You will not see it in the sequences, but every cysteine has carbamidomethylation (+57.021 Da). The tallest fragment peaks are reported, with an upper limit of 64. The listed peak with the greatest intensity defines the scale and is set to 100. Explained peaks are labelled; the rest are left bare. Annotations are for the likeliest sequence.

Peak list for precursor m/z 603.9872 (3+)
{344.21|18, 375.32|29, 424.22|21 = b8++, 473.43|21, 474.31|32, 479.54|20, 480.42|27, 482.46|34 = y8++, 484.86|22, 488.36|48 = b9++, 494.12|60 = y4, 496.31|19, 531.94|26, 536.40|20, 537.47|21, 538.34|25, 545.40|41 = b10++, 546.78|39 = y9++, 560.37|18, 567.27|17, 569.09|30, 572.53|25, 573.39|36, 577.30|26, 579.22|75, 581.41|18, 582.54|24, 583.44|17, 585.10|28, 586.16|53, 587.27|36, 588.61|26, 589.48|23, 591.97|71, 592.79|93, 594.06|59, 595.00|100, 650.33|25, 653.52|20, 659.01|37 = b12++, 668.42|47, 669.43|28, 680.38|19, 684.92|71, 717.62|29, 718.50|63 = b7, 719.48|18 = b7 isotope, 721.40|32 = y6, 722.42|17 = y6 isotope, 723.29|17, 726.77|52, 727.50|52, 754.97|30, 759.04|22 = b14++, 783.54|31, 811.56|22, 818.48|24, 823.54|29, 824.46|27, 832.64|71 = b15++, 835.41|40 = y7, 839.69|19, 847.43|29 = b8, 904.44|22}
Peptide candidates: {"SPLHVALEQNNIEAFK": 0.99}
Calculated monoisotopic mass: 1808.9421 Da
Precursor mass error: -1.3 ppm
Bonds covered: 7 of 15
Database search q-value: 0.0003
Precursor neutral mass: 1808.940 Da
Order taken from the database: S1-L7, N11-I12, E13-A14

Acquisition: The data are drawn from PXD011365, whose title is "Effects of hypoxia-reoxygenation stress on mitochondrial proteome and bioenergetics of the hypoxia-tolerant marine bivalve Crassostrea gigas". The biological material was derived from Magallana gigas. Recorded for this sample: material: gill mitochondria; extract: phosphoprotein-enriched mitochondrial proteins. The protein sample was treated with trypsin for digestion. The fragment scans are low resolution (about ±0.5 m/z).